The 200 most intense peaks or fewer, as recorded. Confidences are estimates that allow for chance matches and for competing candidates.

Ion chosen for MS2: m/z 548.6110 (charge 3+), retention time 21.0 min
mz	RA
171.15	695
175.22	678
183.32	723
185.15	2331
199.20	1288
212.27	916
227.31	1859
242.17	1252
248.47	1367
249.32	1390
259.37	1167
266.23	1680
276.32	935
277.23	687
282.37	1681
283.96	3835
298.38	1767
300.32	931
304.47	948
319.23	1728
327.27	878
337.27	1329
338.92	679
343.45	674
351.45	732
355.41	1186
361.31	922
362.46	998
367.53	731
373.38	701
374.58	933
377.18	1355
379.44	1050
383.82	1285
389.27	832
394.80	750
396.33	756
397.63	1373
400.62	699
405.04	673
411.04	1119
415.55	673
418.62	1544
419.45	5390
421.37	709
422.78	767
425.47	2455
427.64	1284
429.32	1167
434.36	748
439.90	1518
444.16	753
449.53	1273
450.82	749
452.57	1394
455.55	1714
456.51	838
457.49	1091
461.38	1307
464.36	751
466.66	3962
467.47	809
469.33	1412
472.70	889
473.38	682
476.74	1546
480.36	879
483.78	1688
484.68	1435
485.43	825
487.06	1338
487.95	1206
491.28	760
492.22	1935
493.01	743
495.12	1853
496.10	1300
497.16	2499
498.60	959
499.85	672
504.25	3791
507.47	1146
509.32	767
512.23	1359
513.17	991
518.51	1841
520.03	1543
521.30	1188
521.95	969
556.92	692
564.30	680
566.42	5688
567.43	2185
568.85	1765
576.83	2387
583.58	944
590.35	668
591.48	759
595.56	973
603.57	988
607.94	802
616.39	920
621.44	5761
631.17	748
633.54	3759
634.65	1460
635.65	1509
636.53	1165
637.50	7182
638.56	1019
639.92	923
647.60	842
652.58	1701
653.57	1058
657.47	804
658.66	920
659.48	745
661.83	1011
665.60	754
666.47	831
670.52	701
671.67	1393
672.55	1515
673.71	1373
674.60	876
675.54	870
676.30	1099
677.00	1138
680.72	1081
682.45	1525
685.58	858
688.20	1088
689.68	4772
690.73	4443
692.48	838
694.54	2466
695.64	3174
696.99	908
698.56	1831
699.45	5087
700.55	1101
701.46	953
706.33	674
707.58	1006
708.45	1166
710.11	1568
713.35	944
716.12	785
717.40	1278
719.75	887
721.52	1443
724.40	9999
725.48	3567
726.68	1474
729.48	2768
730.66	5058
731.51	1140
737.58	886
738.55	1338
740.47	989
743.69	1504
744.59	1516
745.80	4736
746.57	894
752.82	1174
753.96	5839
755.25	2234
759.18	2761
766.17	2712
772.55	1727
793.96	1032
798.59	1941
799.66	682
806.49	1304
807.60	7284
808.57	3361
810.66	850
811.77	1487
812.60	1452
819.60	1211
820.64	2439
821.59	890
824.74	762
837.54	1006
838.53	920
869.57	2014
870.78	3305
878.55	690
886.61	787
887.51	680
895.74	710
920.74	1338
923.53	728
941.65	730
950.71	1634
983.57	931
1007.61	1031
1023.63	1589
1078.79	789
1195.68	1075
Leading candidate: HQLLEADISAHEDR[Label:13C(6)15N(4)]
Reliability: 99%
Mods: a heavy SILAC label on R14
Elemental formula: C62[13C]6H108N18[15N]4O25
Precursor mass error: +10.5 ppm
Explained intensity: 28%
Backbone bonds with an ion: 12 of 13
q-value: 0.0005
Organism: Mus musculus
Measured neutral mass: 1642.811 Da
Order not fixed by the main ion series: L4-E5
Fragment ions: y(1) 185.15, b(2) 266.23, y(4)(2+) 283.96, y(2) 300.32, a(3) 351.45, b(3) 379.44, y(7)(2+) 419.45, y(3) 429.32, b(9)(2+) 504.25, y(4) 566.42, y(4) isotope 567.43, b(5) 621.44, y(11)(2+) 633.54, y(5) 637.50, y(5) isotope 638.56, b(6) 692.48, y(6) 724.40, y(6) isotope 725.48, b(13)(2+) 730.66, y(13)(2+) 753.96, b(7) 807.60, b(7) isotope 808.57, y(7) 837.54, b(8) 920.74, b(9) 1007.61, y(9) 1023.63, b(10) 1078.79

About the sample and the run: Organism of origin: Mus musculus. Recorded for this sample: material: embryonic stem cells; silac mix: empty vector IP (light) vs Tet1 FLAG IP (heavy). Digested with trypsin. Spectra were acquired by CID fragmentation; the instrument was LTQ Orbitrap Velos. Fragment masses are of low resolution, good to about 0.5 m/z.